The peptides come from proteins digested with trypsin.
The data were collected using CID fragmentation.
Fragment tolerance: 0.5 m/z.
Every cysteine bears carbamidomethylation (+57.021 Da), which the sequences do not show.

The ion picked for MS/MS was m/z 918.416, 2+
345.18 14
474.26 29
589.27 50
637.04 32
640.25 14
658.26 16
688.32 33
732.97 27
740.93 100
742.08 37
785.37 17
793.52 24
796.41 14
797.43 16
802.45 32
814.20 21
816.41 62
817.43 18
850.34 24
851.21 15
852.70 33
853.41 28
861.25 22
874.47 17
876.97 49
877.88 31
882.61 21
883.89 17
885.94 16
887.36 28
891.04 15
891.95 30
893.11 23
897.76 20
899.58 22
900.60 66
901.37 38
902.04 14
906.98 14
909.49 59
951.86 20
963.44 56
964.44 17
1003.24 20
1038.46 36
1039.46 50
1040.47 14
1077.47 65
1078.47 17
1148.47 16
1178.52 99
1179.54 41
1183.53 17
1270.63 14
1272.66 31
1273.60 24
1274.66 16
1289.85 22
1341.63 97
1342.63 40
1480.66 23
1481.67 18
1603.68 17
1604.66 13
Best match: MTN(deam)FYTNFQVDEIGR (highly likely)
Monoisotopic mass: 1834.8196 Da; Matched intensity: 42%; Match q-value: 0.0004; Residues whose order the peaks leave open: M1-T2, N3-F4, I13-R15
What each peak is:
345.18,y3
474.26,y4
589.27,y5
640.25,b5-H2O
658.26,b5
688.32,y6
793.52,y13-H2O 2+
802.45,y13 2+
816.41,y7
817.43,y7 isotope
909.49,parent-H2O 2+
963.44,y8
964.44,y8 isotope
1077.47,y9
1078.47,y9 isotope
1148.47,b9
1178.52,y10
1179.54,y10 isotope
1341.63,y11
1342.63,y11 isotope
1603.68,y13